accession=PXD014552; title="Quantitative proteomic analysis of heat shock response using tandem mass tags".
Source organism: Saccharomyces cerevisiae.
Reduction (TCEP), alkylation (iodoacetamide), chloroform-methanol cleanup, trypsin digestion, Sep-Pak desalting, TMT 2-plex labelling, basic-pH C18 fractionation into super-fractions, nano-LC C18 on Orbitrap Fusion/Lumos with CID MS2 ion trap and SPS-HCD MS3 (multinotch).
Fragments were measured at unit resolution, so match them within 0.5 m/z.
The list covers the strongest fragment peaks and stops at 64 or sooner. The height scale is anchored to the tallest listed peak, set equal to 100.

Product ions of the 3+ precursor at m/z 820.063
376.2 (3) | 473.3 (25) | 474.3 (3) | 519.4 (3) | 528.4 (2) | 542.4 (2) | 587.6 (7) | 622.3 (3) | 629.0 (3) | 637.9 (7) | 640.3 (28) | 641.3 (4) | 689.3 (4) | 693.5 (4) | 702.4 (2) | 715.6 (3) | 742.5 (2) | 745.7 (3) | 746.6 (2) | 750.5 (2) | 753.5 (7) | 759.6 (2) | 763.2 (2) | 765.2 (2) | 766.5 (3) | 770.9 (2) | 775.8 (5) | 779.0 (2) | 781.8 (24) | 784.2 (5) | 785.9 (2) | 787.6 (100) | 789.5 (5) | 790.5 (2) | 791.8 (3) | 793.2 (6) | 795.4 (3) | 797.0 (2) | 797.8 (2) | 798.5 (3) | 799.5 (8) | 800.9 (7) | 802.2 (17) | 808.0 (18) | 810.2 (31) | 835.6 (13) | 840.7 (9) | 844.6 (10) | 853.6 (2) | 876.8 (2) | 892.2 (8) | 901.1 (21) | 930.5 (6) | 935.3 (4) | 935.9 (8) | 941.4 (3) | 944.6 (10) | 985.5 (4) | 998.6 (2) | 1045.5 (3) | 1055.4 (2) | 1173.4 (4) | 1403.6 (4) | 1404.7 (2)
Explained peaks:
y1 +K(+229.16)	376.2
y2 +P	473.3
y3 +S(+79.97)	640.3
y4 +I	753.5
y6 +TS	941.4
b5	689.3
b8 +GAL	930.5
b9 +D	1045.5
b10 +Q	1173.4
b11²⁺ +T	637.9
b12 +E	1403.6
b14²⁺ +NT	810.2
b15²⁺ +S	853.6
y3-H3PO4	542.4
y3-H2O	622.3
y5-H3PO4	742.5
y13-H3PO4²⁺	808.0
b7-H2O	799.5
b14-H2O²⁺	800.9
b15-H2O²⁺	844.6
b16-H2O²⁺	901.1
b17-H3PO4²⁺	944.6
precursor-H3PO4³⁺	787.6
y2 13C	474.3
y3 13C	641.3
b12 13C	1404.7
Proposed peptide: (+229.16)-TAGDDGALDQTENTSIS(+79.97)PK(+229.16) (0.98)
PTMs: a TMT 6/10/11-plex tag on the N-terminus, phosphorylation on S17 and a TMT 6/10/11-plex tag on K19; Elemental formula: C93[13C]8H167N24[15N]2O42P; Calculated monoisotopic mass: 2457.1678 Da; Backbone bonds with an ion: 12 of 18; From protein: Suppressor of mar1-1 protein (SUM1, P46676); Organism: Saccharomyces cerevisiae